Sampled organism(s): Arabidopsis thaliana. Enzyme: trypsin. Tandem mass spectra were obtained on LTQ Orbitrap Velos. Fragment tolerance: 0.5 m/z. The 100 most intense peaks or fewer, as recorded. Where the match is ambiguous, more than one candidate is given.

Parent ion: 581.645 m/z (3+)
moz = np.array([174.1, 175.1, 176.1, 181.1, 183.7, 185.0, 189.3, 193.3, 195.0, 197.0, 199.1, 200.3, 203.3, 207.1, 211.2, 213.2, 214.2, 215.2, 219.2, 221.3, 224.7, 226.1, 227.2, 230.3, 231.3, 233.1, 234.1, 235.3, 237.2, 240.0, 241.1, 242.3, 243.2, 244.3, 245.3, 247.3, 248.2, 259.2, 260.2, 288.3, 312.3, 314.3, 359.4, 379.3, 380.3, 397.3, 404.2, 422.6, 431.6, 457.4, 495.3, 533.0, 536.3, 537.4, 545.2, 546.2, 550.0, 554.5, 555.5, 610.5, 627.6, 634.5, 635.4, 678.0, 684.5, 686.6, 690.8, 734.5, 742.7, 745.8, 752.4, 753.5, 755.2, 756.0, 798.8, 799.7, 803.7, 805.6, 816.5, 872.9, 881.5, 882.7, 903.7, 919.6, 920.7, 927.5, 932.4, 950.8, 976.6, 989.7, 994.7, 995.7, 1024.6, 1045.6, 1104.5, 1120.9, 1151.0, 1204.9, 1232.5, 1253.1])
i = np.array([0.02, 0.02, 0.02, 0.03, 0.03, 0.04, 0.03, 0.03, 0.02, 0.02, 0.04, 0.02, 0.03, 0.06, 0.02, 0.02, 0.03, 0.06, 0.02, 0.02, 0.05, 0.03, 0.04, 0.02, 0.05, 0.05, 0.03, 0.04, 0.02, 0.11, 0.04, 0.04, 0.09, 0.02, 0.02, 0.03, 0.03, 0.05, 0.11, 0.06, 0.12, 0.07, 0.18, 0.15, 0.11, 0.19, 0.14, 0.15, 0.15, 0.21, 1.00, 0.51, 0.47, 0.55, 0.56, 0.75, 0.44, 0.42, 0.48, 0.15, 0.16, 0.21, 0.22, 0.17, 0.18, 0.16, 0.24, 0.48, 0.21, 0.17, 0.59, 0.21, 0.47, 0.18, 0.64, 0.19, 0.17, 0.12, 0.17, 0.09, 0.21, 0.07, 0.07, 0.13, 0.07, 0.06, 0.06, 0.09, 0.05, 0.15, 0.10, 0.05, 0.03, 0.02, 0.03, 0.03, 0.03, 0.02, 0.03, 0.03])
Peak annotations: 260.2 = y(2) +LK | 359.4 = y(3) +V | 752.4 = y(6) +YTE | 881.5 = y(7) +E | 994.7 = y(8) +L | 690.8 = y(11)^2 +KEK | 755.2 = y(12)^2 +E | 235.3 = b(2) +FS | 431.6 = b(7)^2 | 742.7 = b(12)^2 | 495.3 = b(12)^3 | 243.2 = y(2)-17 | 207.1 = a(2) | 533.0 = y(13)^3 or b(13)^3 | 798.8 = y(13)^2 or b(13)^2 | 753.5 = y(6) 13C | 882.7 = y(7) 13C | 995.7 = y(8) 13C
Matches:
1. FSEKEKLEYTEVLK (0.99)
Formula: C80H127N17O26
Calculated monoisotopic mass: 1741.9138 Da
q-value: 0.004